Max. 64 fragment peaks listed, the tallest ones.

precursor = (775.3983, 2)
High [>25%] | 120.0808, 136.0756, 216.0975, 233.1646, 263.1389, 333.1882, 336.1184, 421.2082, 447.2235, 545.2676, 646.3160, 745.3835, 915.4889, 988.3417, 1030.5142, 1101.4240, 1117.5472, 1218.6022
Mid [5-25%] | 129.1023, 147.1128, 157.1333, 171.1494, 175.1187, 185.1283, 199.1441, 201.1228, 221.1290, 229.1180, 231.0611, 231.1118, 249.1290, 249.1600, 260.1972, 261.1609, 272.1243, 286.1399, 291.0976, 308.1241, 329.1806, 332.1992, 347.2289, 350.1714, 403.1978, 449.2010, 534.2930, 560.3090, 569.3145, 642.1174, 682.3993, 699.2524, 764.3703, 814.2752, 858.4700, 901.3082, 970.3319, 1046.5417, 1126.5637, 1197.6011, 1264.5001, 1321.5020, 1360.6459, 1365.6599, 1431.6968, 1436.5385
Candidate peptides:
1. ALFTSDGIVTPDGTR 0.99
Elemental formula: C67H108N18O24
Precursor error: +2.4 ppm
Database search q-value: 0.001
Organism: Olea europaea
Observed mass: 1548.782 Da
Cleavage: one end was not made by the enzyme
Residues whose order the peaks leave open: A1-L2, P11-D12, G13-T14
Labelled peaks: y1 +R = 175.1187; y3 +GT = 333.1882; y5 +PD = 545.2676; y6 +T = 646.3160; y7 +V = 745.3835; y8 +I = 858.4700; y9 +G = 915.4889; y10 +D = 1030.5142; y11 +S = 1117.5472; y12 +T = 1218.6022; y13 +F = 1365.6599; b2 +AL = 185.1283; b3 +F = 332.1992; a2 = 157.1333; int. DGI = 286.1399; Imm-F = 120.0808

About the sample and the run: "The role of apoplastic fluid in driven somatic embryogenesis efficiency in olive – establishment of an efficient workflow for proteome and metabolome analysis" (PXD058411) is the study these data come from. Sample origin: Olea europaea subsp. europaea. Experimental condition: strain: cultivar Galega vulgar, embryogenic line; material: conditioned culture medium (secretome). Enzyme: trypsin. These spectra were measured on Orbitrap Exploris 240.